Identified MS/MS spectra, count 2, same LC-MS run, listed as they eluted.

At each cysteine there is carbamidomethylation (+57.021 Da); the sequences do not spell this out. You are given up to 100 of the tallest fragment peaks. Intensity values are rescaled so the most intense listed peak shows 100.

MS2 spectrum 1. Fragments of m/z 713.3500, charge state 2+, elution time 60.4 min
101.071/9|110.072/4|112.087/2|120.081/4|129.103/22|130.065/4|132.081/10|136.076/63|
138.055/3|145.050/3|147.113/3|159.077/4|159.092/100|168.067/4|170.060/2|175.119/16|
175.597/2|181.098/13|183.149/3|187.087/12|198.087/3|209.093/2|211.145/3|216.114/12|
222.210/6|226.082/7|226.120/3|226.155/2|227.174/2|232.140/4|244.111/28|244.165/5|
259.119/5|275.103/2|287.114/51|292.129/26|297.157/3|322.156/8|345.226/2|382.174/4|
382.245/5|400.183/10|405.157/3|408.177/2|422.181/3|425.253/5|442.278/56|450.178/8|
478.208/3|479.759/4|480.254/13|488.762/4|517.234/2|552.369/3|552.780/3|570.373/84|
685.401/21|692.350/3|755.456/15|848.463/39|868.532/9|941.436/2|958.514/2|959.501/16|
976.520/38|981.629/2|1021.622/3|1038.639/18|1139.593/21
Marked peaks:
- immonium W, 159.09
- y5, 570.37
- immonium Y, 136.08
- y4, 442.28
- b2, 287.11
- y7, 848.46
- y8, 976.52
- int YQ, 292.13
- y6, 685.40
- y9, 1139.59
- y1, 175.12
- y8-NH3, 959.50
- y8-NH3²⁺, 480.25
- immonium Q, 101.07
- b3, 450.18
- y4-NH3, 425.25
- a2, 259.12
- y2, 232.14
- y8²⁺, 488.76
- y8-H2O²⁺, 479.76
- int PL-CO, 183.15
- a3, 422.18
- int PL, 211.15
- int WYQ, 478.21
- y3, 345.23
- immonium R-NH3, 112.09
- int KP, 226.16
- y8-H2O, 958.51
ID: [Carbamyl]-GWYQYDKPLGR
Certainty: 99%
Modified residues: carbamylation on the N-terminus; Calculated mass: 1424.6837 Da; Mass error: +1.2 ppm; Residues the ladder does not order: G1-W2

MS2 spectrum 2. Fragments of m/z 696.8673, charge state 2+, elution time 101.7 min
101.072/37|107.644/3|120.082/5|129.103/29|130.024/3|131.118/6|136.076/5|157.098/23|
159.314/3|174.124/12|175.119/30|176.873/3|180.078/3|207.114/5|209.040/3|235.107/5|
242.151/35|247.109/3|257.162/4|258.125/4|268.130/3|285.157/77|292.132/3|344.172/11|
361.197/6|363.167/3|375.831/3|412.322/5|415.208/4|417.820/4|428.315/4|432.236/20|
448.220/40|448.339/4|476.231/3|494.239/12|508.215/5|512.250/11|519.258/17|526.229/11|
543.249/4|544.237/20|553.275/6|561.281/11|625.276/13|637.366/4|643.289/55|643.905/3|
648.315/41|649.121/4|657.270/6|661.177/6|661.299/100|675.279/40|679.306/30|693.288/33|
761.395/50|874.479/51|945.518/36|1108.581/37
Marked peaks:
- b2, 285.16
- y7, 874.48
- y6, 761.40
- y5, 648.32
- b3, 448.22
- y9, 1108.58
- immonium Q, 101.07
- y8, 945.52
- y1, 175.12
- a1, 129.10
- b1, 157.10
- y3, 432.24
- b4, 519.26
- y2-NH3, 344.17
- y4, 561.28
- y2, 361.20
- immonium Y, 136.08
- int YA-CO, 207.11
- int YA, 235.11
- int AW, 258.13
- a2, 257.16
- y3-NH3, 415.21
- int QYA, 363.17
- int QY, 292.13
- b2-NH3, 268.13
ID: [Carbamyl]-LQYAIISEAWR
Certainty: 99%
Modified residues: carbamylation on the N-terminus; Calculated mass: 1391.7197 Da; Mass error: +0.2 ppm; Residues the ladder does not order: none

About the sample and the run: This one is from Homo sapiens. Sample conditions: material: liver tissue; method: LC-MS/MS, Q Exactive HF. Proteins were proteolysed with trypsin. Fragmentation: HCD.